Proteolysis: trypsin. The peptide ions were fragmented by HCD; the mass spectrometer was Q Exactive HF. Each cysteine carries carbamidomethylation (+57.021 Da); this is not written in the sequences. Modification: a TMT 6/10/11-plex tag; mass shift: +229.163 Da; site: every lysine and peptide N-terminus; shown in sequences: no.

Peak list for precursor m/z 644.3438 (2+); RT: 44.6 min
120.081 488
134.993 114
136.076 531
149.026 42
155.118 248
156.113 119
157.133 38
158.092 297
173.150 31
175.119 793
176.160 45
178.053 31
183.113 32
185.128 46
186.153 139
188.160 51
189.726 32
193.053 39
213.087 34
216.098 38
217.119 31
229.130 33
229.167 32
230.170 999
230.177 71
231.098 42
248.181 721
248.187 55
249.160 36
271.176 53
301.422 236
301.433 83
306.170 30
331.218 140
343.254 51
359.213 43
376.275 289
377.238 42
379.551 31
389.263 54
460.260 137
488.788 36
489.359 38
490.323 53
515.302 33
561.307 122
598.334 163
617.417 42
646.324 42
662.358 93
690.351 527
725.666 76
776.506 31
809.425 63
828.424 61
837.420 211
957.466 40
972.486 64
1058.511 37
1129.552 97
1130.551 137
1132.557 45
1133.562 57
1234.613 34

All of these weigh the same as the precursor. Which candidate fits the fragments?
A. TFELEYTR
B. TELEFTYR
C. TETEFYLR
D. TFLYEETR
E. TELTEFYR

(C)

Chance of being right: 0.99
Peak identities: tag ion = 230.170, y1+ = 175.119, imm. Y = 136.076, b4+ = 690.351, imm. F = 120.081, y1-NH3+ = 158.092, b5+ = 837.420, y4+ = 598.334, b1+ = 331.218, b2+ = 460.260, b3+ = 561.307, a4+ = 662.358, a5+ = 809.425, y6+ = 828.424, y2-NH3+ = 271.176, ET internal = 231.098, y7+ = 957.466, ET-H2O internal = 213.087